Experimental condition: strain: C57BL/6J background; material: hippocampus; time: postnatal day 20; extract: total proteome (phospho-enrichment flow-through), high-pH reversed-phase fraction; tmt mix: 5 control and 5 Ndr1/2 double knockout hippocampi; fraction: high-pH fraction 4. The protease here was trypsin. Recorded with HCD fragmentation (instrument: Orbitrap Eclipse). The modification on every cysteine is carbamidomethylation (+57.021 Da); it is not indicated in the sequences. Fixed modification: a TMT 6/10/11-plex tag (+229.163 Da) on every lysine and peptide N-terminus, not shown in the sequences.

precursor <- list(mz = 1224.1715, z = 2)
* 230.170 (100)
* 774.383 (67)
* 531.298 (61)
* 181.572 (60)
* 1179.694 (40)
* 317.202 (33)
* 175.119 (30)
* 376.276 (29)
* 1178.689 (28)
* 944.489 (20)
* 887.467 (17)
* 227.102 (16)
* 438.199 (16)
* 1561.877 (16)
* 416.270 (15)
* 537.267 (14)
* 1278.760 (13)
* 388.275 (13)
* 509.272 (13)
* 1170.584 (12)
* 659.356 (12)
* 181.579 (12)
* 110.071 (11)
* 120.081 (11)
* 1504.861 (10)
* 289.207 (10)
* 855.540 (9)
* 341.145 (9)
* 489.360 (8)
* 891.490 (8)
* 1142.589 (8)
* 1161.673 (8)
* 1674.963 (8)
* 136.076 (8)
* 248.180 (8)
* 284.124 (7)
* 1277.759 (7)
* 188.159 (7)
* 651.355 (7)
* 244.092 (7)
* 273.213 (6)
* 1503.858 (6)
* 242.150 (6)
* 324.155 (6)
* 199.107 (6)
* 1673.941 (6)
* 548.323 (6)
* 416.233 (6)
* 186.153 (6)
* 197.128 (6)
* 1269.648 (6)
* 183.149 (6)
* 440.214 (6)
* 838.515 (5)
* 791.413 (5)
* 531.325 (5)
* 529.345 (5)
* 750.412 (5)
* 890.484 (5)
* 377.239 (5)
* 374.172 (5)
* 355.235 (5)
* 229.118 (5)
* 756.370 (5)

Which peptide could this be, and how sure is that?
1) SVDQDLGPEVPPENVLGALLR, probability 0.99

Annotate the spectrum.
* 175.119 = y1 +R
* 529.345 = y5
* 855.540 = y8 +NVL
* 1178.689 = y11 +PPE
* 1277.759 = y12 +V
* 1503.858 = y14 +PE
* 317.202 = b1 +S
* 416.270 = b2 +V
* 531.298 = b3 +D
* 659.356 = b4 +Q
* 774.383 = b5 +D
* 887.467 = b6 +L
* 944.489 = b7 +G
* 1170.584 = b9 +PE
* 1269.648 = b10 +V
* 838.515 = y8-NH3
* 1161.673 = y11-NH3
* 756.370 = b5-H2O
* 289.207 = a1
* 388.275 = a2
* 1142.589 = a9
* 197.128 = internal VP
* 199.107 = internal PE-CO
* 227.102 = internal PE
* 229.118 = internal DL
* 242.150 = internal LGA
* 244.092 = internal DQ
* 284.124 = internal GPE
* 324.155 = internal PPE
* 341.145 = internal PEN
* 355.235 = internal LGAL
* 438.199 = internal PPEN
* 440.214 = internal PENV
* 537.267 = internal PPENV
* 230.170 = tag ion
* 1504.861 = y14 M+1

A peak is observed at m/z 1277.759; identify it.
The ion at m/z 1277.759 is y12, corresponding to the last 12 residues (VPPENVLGALLR), charge 1+.

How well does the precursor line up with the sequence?
Taking 1224.1708 as the calculated m/z, the error equals +0.6 ppm.